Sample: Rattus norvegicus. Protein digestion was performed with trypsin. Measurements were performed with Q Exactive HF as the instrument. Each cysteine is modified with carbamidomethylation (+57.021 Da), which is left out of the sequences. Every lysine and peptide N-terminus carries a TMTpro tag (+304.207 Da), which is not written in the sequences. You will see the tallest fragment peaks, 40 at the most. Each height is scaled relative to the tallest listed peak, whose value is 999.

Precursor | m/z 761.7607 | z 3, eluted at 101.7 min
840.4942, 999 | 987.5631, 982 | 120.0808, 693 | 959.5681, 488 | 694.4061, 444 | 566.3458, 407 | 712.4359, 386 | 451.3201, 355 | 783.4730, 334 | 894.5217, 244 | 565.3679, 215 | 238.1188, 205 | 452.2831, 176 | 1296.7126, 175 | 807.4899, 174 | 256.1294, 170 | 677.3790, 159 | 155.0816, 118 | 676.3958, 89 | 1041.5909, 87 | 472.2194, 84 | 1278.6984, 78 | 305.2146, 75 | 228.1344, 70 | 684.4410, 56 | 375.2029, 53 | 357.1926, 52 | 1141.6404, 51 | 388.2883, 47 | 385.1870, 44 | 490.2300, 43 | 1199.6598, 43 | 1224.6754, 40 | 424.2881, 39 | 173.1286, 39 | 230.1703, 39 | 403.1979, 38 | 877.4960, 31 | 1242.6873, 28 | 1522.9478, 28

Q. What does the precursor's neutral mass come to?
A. Neutral mass = 3 × (m/z − 1.00728) = 2282.260 Da.

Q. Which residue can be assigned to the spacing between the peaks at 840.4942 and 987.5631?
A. Observed difference: 147.0689. Matching residue: phenylalanine (F). Residue mass: 147.0684.

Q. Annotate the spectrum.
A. y1 (451.3201); y2 (566.3458); y3 (694.4061); y4 (807.4899); y5 (894.5217); y6 (1041.5909); y8 (1199.6598); y9 (1296.7126); b1 (452.2831); b2 (565.3679); b3 (712.4359); b4 (783.4730); b5 (840.4942); b6 (987.5631); b8 (1141.6404); b9 (1242.6873); y3-18 (676.3958); y3-17 (677.3790); y5-17 (877.4960); y9-18 (1278.6984); b9-18 (1224.6754); a1 (424.2881); a3 (684.4410); a6 (959.5681); int PG (155.0816); int PGT-18 (238.1188); int PGT (256.1294); int FPGT (403.1979); int PGTFS (490.2300); immonium F (120.0808); tag ion (305.2146)

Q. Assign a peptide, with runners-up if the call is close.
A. FLFAGFPGTFSLQDK
Match confidence: 0.99

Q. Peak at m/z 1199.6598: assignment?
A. Identity of m/z 1199.6598: y8 - the last 8 residues (GTFSLQDK), charge 1+.

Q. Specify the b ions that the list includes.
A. b1, b2, b3, b4, b5, b6, b8 and b9.